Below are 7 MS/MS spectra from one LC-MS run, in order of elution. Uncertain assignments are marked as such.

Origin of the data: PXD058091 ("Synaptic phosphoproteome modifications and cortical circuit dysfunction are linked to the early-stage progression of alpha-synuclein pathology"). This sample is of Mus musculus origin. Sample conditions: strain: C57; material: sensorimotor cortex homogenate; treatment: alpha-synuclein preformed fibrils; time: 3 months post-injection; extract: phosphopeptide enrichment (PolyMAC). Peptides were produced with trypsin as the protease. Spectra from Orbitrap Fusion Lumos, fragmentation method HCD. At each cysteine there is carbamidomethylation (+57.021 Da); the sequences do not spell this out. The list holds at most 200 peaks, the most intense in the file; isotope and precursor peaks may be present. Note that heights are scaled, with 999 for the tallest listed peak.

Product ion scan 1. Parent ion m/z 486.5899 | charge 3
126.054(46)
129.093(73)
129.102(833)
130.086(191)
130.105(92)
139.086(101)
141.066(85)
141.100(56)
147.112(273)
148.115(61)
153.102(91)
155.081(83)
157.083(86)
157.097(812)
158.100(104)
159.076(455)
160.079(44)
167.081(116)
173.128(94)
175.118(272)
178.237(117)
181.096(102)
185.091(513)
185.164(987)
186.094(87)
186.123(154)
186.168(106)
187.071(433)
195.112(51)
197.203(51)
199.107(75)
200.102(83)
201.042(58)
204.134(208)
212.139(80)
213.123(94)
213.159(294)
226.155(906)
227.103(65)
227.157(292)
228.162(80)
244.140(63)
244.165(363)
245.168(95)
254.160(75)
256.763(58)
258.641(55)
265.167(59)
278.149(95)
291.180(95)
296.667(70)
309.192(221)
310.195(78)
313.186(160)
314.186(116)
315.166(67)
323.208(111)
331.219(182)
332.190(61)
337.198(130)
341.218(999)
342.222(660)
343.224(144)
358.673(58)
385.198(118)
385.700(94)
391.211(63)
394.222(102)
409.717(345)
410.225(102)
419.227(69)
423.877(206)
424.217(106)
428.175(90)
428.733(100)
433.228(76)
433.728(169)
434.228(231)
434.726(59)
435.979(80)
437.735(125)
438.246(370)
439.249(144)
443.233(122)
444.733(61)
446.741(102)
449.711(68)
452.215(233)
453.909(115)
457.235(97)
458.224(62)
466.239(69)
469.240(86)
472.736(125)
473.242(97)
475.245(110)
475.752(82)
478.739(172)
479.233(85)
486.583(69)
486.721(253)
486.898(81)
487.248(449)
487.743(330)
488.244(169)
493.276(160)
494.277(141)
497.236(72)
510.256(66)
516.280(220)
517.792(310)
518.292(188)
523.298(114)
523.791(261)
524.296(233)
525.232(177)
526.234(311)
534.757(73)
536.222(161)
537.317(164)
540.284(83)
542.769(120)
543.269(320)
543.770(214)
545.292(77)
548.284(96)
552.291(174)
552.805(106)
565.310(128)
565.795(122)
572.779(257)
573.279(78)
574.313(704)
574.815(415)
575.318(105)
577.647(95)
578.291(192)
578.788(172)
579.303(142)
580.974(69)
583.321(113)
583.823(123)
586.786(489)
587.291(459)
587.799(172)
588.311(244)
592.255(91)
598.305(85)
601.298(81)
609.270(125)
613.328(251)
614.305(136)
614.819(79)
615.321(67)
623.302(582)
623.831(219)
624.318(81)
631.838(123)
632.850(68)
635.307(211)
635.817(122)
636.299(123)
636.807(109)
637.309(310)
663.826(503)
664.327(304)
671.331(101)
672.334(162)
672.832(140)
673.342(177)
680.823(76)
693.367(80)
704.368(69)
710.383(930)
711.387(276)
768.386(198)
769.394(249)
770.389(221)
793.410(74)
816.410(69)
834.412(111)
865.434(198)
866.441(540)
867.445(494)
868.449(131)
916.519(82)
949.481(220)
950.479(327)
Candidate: IVTPRT[Phospho]PPPSQGK
Confidence: 0.98
Labelled peaks:
y1 147.112
y2 204.134
y3 332.190
y4 419.227
y5 516.280
y5++ 258.641
y6 613.328
y7 710.383
y10++ 572.779
y11++ 623.302
b2 213.159
y1-H2O 129.102
y1-NH3 130.086
y2-H2O 186.123
y3-NH3 315.166
y10-H3PO4++ 523.791
y11-H3PO4++ 574.313
y12-H2O++ 663.826
a2 185.164
internal-TPRT[Phospho] 536.222
y1-H2O iso1 130.105
y1 iso1 148.115
a2 iso1 186.168
y10-H3PO4++ iso1 524.296
y10++ iso1 573.279
y11-H3PO4++ iso1 574.815
y11-H3PO4++ iso2 575.318
y12-H2O++ iso1 664.327
y7 iso1 711.387

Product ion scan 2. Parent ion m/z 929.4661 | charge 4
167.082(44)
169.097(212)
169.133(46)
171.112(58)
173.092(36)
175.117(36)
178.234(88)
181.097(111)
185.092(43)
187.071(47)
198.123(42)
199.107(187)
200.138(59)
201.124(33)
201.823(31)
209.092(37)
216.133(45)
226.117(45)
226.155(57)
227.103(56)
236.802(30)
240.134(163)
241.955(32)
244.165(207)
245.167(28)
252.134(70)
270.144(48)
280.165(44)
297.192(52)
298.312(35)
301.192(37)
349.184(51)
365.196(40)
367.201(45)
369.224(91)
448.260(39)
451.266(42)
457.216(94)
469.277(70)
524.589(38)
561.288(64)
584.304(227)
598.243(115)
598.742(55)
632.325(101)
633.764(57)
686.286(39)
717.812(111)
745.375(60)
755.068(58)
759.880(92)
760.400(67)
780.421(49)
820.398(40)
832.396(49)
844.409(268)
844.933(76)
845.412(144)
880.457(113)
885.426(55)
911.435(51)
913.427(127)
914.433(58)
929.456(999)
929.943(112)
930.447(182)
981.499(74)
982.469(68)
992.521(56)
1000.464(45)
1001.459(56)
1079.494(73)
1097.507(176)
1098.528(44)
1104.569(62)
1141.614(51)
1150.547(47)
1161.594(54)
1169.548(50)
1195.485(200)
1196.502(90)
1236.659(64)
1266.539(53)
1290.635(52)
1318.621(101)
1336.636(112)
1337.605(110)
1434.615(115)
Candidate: TPAKADPVLLNNHSNLKPAPTVPAAPSS[Phospho]PDATSEPK isolated at M+2
Confidence: 0.80
Could also be: another sequence or form [0.20]
Labelled peaks:
y2 244.165
y5 561.288
y6 632.325
y8 844.409
y11 1195.485
y11++ 598.243
y12 1266.539
y12++ 633.764
y14 1434.615
y14++ 717.812
b2 199.107
b3 270.144
b5 469.277
b6 584.304
b8 780.421
y2-H2O 226.155
y9-H3PO4 913.427
y9-H3PO4++ 457.216
y10-H3PO4 1000.464
y11-H3PO4 1097.507
y14-H3PO4 1336.636
b2-H2O 181.097
b3-H2O 252.134
b5-H2O 451.266
a2 171.112
internal-PS-H2O 167.082
internal-PA 169.097
internal-AT 173.092
internal-PS 185.092
internal-AD 187.071
internal-AK 200.138
internal-TV 201.124
internal-EP-H2O 209.092
internal-EP 227.103
internal-PAA 240.134
internal-PAK 297.192
y2 iso1 245.167
y11++ iso1 598.742
y8 iso1 845.412
y9-H3PO4 iso1 914.433
y10-H3PO4 iso1 1001.459

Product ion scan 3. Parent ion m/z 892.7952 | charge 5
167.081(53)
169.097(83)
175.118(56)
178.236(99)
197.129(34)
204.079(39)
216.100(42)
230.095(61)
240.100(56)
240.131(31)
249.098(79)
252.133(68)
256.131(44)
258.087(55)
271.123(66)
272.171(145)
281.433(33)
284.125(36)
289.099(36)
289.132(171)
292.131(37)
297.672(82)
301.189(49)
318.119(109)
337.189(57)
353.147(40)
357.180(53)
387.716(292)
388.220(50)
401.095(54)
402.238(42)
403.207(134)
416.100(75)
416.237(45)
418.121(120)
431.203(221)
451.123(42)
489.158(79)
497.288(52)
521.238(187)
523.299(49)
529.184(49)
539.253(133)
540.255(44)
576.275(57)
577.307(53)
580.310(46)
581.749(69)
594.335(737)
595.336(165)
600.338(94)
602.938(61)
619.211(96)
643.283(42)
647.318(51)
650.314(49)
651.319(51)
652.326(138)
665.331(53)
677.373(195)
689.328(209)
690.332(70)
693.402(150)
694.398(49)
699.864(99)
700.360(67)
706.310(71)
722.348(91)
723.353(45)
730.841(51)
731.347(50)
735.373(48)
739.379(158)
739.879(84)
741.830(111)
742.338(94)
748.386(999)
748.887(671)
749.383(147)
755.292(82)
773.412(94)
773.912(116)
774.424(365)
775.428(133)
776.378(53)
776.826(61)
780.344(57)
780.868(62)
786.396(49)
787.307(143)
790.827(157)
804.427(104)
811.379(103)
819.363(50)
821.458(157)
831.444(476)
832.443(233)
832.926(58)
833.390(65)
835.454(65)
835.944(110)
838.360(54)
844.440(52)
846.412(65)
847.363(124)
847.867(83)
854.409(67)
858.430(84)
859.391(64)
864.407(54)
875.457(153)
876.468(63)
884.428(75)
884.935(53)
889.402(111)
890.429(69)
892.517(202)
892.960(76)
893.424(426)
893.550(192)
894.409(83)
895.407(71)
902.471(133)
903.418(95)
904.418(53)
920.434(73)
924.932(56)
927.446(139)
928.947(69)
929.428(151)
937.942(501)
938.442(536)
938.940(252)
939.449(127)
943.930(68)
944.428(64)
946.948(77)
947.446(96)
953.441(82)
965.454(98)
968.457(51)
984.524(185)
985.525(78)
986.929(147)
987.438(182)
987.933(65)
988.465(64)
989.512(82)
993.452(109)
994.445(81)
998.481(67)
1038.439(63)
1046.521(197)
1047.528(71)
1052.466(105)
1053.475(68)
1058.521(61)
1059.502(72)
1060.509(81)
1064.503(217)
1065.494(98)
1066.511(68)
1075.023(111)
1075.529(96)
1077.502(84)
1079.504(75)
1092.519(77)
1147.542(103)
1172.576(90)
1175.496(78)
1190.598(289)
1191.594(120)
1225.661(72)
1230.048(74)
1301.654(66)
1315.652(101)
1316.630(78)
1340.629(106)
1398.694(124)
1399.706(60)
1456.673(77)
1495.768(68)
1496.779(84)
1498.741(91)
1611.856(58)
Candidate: CPCASGLLCQPHSHSLVYMCKPAFVGSHDHS[Phospho]EESQLPR isolated at M+1
Confidence: 0.85
Could also be: another sequence or form [0.15]
Labelled peaks:
y1 175.118
y2 272.171
y7 858.430
y9++ 581.749
y17++ 986.929
b2 258.087
b3 418.121
b4 489.158
y8-H3PO4 927.446
y9-H3PO4 1064.503
y17-H3PO4++ 937.942
b17-H2O++ 943.930
a2 230.095
y17-H3PO4++ iso1 938.442
y17-H3PO4++ iso2 938.940
y17-H3PO4++ iso3 939.449
b17-H2O++ iso1 944.428
y17++ iso1 987.438
y17++ iso2 987.933

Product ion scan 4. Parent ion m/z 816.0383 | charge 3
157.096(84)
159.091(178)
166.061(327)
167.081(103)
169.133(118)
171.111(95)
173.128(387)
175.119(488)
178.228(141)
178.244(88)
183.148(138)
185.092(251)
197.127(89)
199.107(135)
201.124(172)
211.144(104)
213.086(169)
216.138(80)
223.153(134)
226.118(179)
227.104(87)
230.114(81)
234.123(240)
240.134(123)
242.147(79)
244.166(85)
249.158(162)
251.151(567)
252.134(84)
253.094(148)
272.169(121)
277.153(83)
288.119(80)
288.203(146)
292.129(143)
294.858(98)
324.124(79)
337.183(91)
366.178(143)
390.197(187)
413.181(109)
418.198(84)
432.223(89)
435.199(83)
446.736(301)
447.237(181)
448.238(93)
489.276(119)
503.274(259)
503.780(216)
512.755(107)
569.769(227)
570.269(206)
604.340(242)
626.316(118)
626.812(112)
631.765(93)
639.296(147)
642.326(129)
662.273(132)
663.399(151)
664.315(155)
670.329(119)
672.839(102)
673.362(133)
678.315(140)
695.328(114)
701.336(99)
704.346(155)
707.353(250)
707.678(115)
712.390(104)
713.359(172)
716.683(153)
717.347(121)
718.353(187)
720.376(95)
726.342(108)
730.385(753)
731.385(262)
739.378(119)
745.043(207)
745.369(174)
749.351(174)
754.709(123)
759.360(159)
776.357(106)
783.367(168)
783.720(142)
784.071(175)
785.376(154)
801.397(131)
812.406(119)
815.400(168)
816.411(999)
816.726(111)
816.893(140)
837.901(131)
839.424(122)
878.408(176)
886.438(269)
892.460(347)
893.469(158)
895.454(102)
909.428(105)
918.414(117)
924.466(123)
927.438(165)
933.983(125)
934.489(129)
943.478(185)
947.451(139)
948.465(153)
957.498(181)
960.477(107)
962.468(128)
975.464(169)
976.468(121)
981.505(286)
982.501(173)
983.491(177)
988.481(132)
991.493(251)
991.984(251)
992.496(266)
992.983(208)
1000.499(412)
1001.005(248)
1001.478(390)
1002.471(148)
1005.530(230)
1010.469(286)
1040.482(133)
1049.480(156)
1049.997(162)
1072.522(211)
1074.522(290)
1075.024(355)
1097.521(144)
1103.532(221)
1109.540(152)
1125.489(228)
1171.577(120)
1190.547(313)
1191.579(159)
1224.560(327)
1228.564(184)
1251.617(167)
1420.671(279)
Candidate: IHDLREQLMN[Deamidated]S[Phospho]SLGS[Phospho]GTASLR
Confidence: 0.75
Could also be: IHDLREQLMNSS[Phospho]LGS[Phospho]GTASLR isolated at M+1 [0.10]; another sequence or form [0.15]
Labelled peaks (first sequence):
y1 175.119
y2 288.203
y6 604.340
b2 251.151
b3 366.178
b4++ 240.134
b7 892.460
b7++ 446.736
b8++ 503.274
b10 1251.617
b10++ 626.316
y7-H3PO4 673.362
y7-H3PO4++ 337.183
y8-H3PO4 730.385
y10-H2O 1010.469
y19-H3PO4++ 1049.480
b12-H3PO4++ 704.346
a2 223.153
parent-H3PO4+++ 783.367
internal-GTA 230.114
b7++ iso1 447.237
b8++ iso1 503.780
b10++ iso1 626.812
y8-H3PO4 iso1 731.385
b7 iso1 893.469

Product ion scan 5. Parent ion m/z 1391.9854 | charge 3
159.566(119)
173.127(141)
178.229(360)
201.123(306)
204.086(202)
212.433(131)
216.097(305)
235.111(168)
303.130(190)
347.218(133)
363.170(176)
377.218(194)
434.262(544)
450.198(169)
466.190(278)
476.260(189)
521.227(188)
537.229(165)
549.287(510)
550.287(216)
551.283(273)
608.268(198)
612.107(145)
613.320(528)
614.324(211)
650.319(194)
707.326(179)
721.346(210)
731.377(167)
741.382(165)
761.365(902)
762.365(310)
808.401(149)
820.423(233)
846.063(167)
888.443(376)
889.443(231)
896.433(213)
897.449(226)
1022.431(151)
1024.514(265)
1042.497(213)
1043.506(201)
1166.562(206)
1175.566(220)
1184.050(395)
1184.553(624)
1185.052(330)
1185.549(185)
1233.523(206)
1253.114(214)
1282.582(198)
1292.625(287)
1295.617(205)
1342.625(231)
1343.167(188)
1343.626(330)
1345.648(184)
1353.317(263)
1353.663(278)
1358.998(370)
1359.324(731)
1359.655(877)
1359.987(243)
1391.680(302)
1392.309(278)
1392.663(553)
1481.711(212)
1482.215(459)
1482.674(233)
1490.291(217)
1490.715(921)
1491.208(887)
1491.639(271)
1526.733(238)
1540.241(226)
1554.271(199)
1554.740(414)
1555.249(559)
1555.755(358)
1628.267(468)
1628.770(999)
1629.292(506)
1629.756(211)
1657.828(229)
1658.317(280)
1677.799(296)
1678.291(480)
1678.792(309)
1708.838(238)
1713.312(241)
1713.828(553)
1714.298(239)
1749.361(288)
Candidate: LSSQYAAVFGAPGHALHPGEPALGEVEERCLS[Phospho]PDDSTVK isolated at M+2
Confidence: 0.90
Labelled peaks:
y4 434.262
y5 549.287
y7 761.365
y9++ 521.227
b2 201.123
b6 650.319
b7 721.346
b8 820.423
b10 1024.514
y19-H3PO4++ 1042.497
y22-H3PO4++ 1184.050
y30-H3PO4++ 1554.271
b12-NH3 1175.566
a2 173.127
internal-SSQ 303.130
internal-SQYA 450.198
internal-SSQY 466.190
internal-PGHAL 476.260
internal-PGHALH 613.320
y5 iso1 550.287
internal-PGHALH iso1 614.324
y7 iso1 762.365
y22-H3PO4++ iso1 1184.553
y22-H3PO4++ iso2 1185.052
y22-H3PO4++ iso3 1185.549

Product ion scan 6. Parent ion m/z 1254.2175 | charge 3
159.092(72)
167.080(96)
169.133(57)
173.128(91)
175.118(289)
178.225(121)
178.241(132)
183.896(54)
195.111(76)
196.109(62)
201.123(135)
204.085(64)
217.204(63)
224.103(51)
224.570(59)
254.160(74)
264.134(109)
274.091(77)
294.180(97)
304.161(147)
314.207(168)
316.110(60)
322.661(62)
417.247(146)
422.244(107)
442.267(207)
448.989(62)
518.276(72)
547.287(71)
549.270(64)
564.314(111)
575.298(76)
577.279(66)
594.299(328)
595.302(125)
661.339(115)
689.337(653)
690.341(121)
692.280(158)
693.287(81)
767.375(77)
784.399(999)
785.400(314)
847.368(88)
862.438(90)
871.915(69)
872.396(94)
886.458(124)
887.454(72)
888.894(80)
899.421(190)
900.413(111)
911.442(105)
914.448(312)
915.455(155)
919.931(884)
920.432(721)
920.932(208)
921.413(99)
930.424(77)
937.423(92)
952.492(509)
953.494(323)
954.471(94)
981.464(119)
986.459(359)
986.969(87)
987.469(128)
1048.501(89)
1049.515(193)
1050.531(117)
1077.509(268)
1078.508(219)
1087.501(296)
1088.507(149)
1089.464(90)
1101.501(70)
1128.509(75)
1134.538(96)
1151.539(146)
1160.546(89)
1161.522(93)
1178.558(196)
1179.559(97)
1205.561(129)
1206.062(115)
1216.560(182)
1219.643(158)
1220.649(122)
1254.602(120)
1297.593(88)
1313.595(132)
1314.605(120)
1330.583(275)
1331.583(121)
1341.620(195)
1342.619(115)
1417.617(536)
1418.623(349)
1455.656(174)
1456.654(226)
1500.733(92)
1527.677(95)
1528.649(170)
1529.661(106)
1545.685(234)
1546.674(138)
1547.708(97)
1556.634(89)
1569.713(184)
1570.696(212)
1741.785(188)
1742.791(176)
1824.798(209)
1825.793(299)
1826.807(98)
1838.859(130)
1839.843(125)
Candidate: RPYTGNPQYTYNNWSPPVQSNET[Phospho]SN[Deamidated]GYFLER
Confidence: 0.90
Labelled peaks:
y1 175.118
y2 304.161
y3 417.247
y4 564.314
y6 784.399
y7 899.421
y8 986.459
b2 254.160
b4 518.276
b5 575.298
b6 689.337
b8 914.448
b9 1077.509
b10 1178.558
b11 1341.620
b12 1455.656
b13 1569.713
b22++ 1297.593
y4-NH3 547.287
y6-NH3 767.375
y13-H3PO4 1527.677
b10-H2O 1160.546
b10-NH3 1161.522
b15-H2O 1824.798
b15-NH3 1825.793
a6 661.339
a8 886.458
a9 1049.515
internal-PPV 294.180
immonium W 159.092
b6 iso1 690.341
y6 iso1 785.400
b8 iso1 915.455
y8 iso1 987.469
b9 iso1 1078.508
b10 iso1 1179.559
b11 iso1 1342.619
b12 iso1 1456.654
b15-NH3 iso1 1826.807

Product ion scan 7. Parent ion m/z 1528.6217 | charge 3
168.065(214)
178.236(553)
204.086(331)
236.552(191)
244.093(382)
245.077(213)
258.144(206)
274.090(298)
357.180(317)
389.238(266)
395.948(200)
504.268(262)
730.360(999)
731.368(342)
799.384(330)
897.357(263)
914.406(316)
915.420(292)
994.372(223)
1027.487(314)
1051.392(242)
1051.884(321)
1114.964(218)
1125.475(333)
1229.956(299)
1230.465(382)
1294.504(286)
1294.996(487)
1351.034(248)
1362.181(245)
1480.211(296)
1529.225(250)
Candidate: SEN[Deamidated]GDSWKEHFCDYTEDELNEILNGMDEVLDS[Phospho]PEDLEK isolated at M+1
Confidence: 0.40
Could also be: SENGDSWKEHFCDYTEDELNEILN[Deamidated]GMDEVLDS[Phospho]PEDLEK isolated at M+1 [0.15]; another sequence or form [0.45]
Labelled peaks (first sequence):
y3 389.238
y4 504.268
y6 730.360
y7 897.357
y9 1125.475
b17++ 1051.392
y2-H2O 258.144
y7-H3PO4 799.384
y8-H3PO4 914.406
y8-H2O 994.372
y9-H3PO4 1027.487
internal-NE 244.093
internal-EN[Deamidated] 245.077
internal-ELN 357.180
y6 iso1 731.368
b17++ iso1 1051.884